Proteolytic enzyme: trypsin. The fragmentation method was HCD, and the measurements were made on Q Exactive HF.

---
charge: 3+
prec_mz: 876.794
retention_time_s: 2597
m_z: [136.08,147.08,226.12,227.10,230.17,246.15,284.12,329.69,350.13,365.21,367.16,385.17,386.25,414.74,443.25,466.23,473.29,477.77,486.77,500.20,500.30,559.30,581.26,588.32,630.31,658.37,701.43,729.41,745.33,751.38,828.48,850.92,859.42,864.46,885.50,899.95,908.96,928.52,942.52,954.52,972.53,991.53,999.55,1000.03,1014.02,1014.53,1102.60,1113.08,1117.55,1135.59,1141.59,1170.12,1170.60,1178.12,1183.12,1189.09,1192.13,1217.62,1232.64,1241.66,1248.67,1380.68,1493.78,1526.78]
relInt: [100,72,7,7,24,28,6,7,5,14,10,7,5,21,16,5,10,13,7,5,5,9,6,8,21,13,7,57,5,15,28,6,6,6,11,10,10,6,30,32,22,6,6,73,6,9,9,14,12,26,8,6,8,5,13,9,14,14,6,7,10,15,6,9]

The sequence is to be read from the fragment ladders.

The neutral mass of the precursor (m/z 876.794, 3+) is 2627.360 Da.

Starting from water plus a proton (19.018), the y series reads from the C-terminus:
y1 147.08: +128.06 = Q
y2 246.15: +99.07 = V
y(n) 630.31: +384.16 = an open gap
y(n) 745.33: +115.02 = D
y(n) 1102.60: +357.27 = K(+229.16)
y(n) 1217.62: +115.02 = D
y(n) 1380.68: +163.06 = Y
y(n) 1493.78: +113.10 = L/I
The last y ion falls 1134.59 short of MH+, which corresponds to an open gap

Stepping through the b ions from the N-terminus, beginning from a proton (1.007):
b2 386.25: +385.24 = possibly G + V, after taking off the terminal +229.16
b3 500.30: +114.05 = N
b5 658.37: +158.07 = possibly A + S, or G + T
b6 729.41: +71.04 = A
b7 828.48: +99.07 = V
b8 885.50: +57.02 = G
b9 972.53: +87.03 = S
b10 1135.59: +163.06 = Y
b11 1248.67: +113.08 = L/I

Combined: <gap 385.24>N<gap 158.07>AVGSYLYDK[TMT6plex]D<gap 384.16>VQ. These steps give only the mass of each gap. L is written for L/I.

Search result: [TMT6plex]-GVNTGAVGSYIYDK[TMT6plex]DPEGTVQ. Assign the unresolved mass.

[TMT6plex]-GV weighs 385.253, for the gap of 385.24.
TG weighs 158.069, for the gap of 158.07.
PEGT weighs 384.164, for the gap of 384.16.
Calculated mass 2627.348 Da; observed 2627.360 Da.

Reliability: almost certain, 99%
What each peak is: 136.08 = immonium Y, 1000.03 = b15++, 147.08 = y1, 729.41 = b6, 954.52 = b9-H2O, 942.52 = b14++, 828.48 = b7, 246.15 = y2, 1135.59 = b10, 230.17 = cleaved tag, 972.53 = b9, 630.31 = y6, 1380.68 = y10, 751.38 = int(YDK[TMT6plex]D), 1192.13 = b19++, 1113.08 = b17++, 1217.62 = y9, 658.37 = b5, 1183.12 = b19-H2O++, 885.50 = b8, 1248.67 = b11, 473.29 = int(DK[TMT6plex]), 1526.78 = b13, 1102.60 = y8, 1141.59 = b18++, 588.32 = int(DK[TMT6plex]D), 227.10 = int(PE), 1241.66 = b20++, 385.17 = int(PEGT), 284.12 = int(PEG), 1493.78 = y11, 991.53 = b15-NH3++, 1232.64 = b20-H2O++, 745.33 = y7, 500.30 = b3, 386.25 = b2